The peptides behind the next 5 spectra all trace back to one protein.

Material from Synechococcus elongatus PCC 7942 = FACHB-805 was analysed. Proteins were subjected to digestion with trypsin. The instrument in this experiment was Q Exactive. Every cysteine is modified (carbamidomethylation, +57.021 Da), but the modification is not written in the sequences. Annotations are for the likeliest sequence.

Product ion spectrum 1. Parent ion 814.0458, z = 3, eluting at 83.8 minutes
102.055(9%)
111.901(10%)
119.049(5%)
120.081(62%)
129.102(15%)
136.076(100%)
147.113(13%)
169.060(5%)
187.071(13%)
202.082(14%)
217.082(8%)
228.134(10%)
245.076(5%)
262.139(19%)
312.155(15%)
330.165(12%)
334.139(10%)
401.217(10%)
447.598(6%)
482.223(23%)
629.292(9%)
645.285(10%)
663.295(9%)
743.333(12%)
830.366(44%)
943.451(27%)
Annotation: {"y1": 147.113, "y2": 262.139, "y4": 482.223, "y5": 629.292, "y6": 743.333, "y7": 830.366, "y8": 943.451, "b2": 187.071, "b3": 334.139, "b6": 663.295, "y1-H2O": 129.102, "b2-H2O": 169.060, "b6-H2O": 645.285, "a1": 102.055, "int NS": 202.082, "int DT": 217.082, "int LN": 228.134, "int DE": 245.076, "int IDT-H2O": 312.155, "int IDT": 330.165, "immonium F": 120.081, "immonium Y": 136.076}
Leading candidate: EGFIDTLLNSDEYLSNFGYDK
Posterior probability: 0.99
Also possible: none

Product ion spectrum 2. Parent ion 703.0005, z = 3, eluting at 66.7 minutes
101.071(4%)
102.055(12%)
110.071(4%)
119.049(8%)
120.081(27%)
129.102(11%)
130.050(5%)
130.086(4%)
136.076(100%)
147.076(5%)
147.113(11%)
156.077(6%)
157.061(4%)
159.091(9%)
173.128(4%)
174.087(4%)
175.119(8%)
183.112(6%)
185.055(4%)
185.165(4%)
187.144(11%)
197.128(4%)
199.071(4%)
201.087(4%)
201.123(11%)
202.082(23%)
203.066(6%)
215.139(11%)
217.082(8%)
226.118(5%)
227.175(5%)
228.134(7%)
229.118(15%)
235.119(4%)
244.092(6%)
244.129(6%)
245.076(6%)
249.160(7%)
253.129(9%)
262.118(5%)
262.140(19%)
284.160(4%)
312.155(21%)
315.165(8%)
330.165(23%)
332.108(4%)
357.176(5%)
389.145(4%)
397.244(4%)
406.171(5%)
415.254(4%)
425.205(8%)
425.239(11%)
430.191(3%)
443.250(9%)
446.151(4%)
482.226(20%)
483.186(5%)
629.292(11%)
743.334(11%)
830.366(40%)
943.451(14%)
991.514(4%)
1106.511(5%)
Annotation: {"y1": 147.113, "y2": 262.140, "y3": 425.205, "y4": 482.226, "y5": 629.292, "y6": 743.334, "y7": 830.366, "y8": 943.451, "y9": 1106.511, "b2": 229.118, "b3": 330.165, "b4": 443.250, "y1-H2O": 129.102, "y1-NH3": 130.086, "y2-H2O": 244.129, "b3-H2O": 312.155, "b4-H2O": 425.239, "a2": 201.123, "a4": 415.254, "int NS-CO": 174.087, "int SD-H2O": 185.055, "int TL-CO": 187.144, "int TL-H2O": 197.128, "int DT-H2O": 199.071, "int NS": 202.082, "int SD": 203.066, "int TL": 215.139, "int DT": 217.082, "int LL": 227.175, "int LN": 228.134, "int DE": 245.076, "int NF": 262.118, "int LNS": 315.165, "int SDE": 332.108, "int SNFG": 406.171, "int LNSD": 430.191, "int NSDE": 446.151, "int FGYD": 483.186, "immonium E": 102.055, "immonium F": 120.081, "immonium Y": 136.076}
Leading candidate: IDTLLNSDEYLSNFGYDK
Posterior probability: 0.99
Also possible: none

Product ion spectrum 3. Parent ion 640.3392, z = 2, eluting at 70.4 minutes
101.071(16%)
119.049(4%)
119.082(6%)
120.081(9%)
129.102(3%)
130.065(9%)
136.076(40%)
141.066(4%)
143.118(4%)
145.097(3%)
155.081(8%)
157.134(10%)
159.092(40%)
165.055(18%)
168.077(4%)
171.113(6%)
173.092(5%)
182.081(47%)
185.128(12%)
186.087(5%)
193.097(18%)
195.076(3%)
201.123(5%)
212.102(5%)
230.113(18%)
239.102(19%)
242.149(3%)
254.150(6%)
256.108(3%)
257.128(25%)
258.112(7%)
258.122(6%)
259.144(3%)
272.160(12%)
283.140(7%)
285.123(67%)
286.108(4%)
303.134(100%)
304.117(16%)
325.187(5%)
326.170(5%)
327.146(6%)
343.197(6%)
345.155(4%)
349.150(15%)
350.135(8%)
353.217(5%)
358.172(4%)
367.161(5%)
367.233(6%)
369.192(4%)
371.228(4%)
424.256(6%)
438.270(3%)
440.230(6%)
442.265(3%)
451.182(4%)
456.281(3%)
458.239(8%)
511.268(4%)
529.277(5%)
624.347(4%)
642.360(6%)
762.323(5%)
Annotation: {"y1": 182.081, "y2": 239.102, "y3": 367.161, "b2": 185.128, "b4": 458.239, "b6": 642.360, "y3-H2O": 349.150, "y3-NH3": 350.135, "y4-NH3": 451.182, "b4-H2O": 440.230, "b6-H2O": 624.347, "a2": 157.134, "int AVA": 242.149, "int SLA-H2O": 254.150, "int SLA": 272.160, "int AWS-H2O": 327.146, "int AVAT": 343.197, "int AWS": 345.155, "int ATQG": 358.172, "int SLAV": 371.228, "immonium Q": 101.071, "immonium Y": 136.076, "immonium W": 159.092}
Leading candidate: IAWSLAVATQGY
Posterior probability: 0.90
Also possible: none

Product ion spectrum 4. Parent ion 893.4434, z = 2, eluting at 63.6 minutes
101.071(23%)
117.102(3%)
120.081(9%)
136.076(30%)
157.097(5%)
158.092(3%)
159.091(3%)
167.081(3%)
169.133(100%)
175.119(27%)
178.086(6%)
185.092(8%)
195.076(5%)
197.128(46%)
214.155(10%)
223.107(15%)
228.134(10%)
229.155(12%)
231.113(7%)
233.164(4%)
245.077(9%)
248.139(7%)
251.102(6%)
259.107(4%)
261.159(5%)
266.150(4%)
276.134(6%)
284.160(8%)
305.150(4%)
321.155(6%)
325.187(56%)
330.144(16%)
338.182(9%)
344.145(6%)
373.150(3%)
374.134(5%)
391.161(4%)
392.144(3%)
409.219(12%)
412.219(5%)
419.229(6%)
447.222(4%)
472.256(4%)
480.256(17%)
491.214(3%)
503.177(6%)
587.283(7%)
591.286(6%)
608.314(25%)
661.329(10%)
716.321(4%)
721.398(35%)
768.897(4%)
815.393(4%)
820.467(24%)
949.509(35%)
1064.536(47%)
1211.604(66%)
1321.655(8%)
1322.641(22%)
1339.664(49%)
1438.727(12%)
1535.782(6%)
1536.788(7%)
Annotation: {"y1": 175.119, "y2": 338.182, "y3": 409.219, "y4": 480.256, "y5": 608.314, "y6": 721.398, "y7": 820.467, "y8": 949.509, "y9": 1064.536, "y10": 1211.604, "y11": 1339.664, "y12": 1438.727, "y13": 1535.782, "b2": 251.102, "b4": 447.222, "y1-NH3": 158.092, "y2-NH3": 321.155, "y5-NH3": 591.286, "y11-H2O": 1321.655, "y11-NH3": 1322.641, "y11-H2O^2": 661.329, "b3-H2O": 330.144, "a2": 223.107, "a4": 419.229, "int SP-CO": 157.097, "int SP-H2O": 167.081, "int PV-CO": 169.133, "int SP": 185.092, "int PV": 197.128, "int VQ": 228.134, "int DE": 245.077, "int QF-CO": 248.139, "int SPV-H2O": 266.150, "int QF": 276.134, "int SPV": 284.160, "int PVQ": 325.187, "int DEV": 344.145, "int FDE-H2O": 374.134, "int QFD": 391.161, "int FDE": 392.144, "int SPVQ": 412.219, "int PVQF": 472.256, "int FDEV": 491.214, "int PVQFD": 587.283, "int PVQFDE": 716.321, "immonium Q": 101.071, "immonium F": 120.081, "immonium Y": 136.076, "y13+i": 1536.788}
Leading candidate: YSPVQFDEVIQAAYR
Posterior probability: 0.99
Also possible: none

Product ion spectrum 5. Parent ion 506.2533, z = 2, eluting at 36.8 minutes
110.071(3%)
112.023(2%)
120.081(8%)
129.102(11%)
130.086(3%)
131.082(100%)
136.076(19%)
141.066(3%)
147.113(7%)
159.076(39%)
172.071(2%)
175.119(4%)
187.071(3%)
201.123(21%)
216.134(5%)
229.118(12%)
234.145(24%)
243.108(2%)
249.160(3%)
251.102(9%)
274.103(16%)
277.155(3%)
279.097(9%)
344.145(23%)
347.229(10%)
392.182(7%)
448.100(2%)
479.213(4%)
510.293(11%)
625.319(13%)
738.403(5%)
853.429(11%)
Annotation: {"y1": 147.113, "y2": 234.145, "y3": 347.229, "y4": 510.293, "y5": 625.319, "y6": 738.403, "y7": 853.429, "b2": 159.076, "b3": 274.103, "y1-H2O": 129.102, "y1-NH3": 130.086, "y2-H2O": 216.134, "b2-H2O": 141.066, "a2": 131.082, "int AD": 187.071, "int LS": 201.123, "int DI": 229.118, "int YL-CO": 249.160, "int DY-CO": 251.102, "int YL": 277.155, "int DY": 279.097, "int DID": 344.145, "int IDY": 392.182, "int DYLS": 479.213, "immonium Y": 136.076}
Leading candidate: SADIDYLSK
Posterior probability: 0.99
Also possible: none

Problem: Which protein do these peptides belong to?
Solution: Phycobilisome rod-core linker polypeptide (Synpcc7942_2030, Q31LK9).

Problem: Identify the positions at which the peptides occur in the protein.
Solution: YSPVQFDEVIQAAYR (37-51), IAWSLAVATQGY (123-134), EGFIDTLLNSDEYLSNFGYDK (135-155), IDTLLNSDEYLSNFGYDK (138-155), SADIDYLSK (236-244).

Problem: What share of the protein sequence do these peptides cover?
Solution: Of the 250 residues in the protein, the peptides cover 57, or 23%.